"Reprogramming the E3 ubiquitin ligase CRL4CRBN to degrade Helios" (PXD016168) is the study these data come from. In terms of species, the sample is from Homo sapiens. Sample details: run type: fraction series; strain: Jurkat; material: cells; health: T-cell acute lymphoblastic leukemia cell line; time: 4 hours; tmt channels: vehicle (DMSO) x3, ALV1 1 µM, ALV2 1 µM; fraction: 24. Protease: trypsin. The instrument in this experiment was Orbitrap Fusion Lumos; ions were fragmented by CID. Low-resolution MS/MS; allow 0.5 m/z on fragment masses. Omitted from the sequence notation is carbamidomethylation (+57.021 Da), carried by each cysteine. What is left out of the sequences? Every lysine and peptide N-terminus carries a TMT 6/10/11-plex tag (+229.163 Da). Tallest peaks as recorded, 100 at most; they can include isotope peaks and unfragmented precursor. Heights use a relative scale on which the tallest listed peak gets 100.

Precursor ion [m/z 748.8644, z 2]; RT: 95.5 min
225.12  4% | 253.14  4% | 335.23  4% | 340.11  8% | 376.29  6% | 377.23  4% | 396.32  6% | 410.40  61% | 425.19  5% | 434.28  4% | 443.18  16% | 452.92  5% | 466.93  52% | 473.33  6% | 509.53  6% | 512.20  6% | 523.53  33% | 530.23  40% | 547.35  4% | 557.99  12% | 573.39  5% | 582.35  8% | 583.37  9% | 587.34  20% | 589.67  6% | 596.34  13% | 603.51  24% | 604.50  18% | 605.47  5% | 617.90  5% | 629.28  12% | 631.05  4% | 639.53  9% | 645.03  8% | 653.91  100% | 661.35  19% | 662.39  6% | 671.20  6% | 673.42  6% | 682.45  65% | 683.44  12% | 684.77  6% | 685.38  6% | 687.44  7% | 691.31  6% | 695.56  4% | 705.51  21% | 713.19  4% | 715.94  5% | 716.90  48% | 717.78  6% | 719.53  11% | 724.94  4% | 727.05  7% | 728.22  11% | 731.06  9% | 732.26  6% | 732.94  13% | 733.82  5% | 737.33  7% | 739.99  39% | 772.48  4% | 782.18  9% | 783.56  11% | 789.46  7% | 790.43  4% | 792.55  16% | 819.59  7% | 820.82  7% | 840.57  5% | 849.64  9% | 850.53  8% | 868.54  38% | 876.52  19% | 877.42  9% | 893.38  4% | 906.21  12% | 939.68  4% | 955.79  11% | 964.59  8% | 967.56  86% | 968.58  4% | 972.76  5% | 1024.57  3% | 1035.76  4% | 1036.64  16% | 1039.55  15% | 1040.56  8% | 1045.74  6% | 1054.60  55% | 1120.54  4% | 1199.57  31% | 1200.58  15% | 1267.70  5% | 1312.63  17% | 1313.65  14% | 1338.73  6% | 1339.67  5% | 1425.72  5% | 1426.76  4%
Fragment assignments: [(425.19, "y4-H2O"), (443.18, "y4"), (473.33, "b2-H2O"), (512.20, "y5-H2O"), (530.23, "y5"), (587.34, "b3-NH3"), (596.34, "b8^2"), (629.28, "y6"), (653.91, "b9^2"), (682.45, "b10^2"), (687.44, "b4-H2O"), (705.51, "b4"), (739.99, "prec-H2O^2"), (792.55, "y7"), (840.57, "a5"), (868.54, "b5"), (893.38, "y8"), (967.56, "b6"), (968.58, "b6 isotope"), (1036.64, "b7-H2O"), (1054.60, "b7"), (1120.54, "y10")]
Proposed sequence: FNLTYVSHDGD
Confidence: 0.99
PTMs: only the fixed ones; Precursor mass error: -0.2 ppm; Explained intensity: 42%; Bond coverage: 9 of 10; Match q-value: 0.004; Species: Homo sapiens; Specificity: one end was not made by the enzyme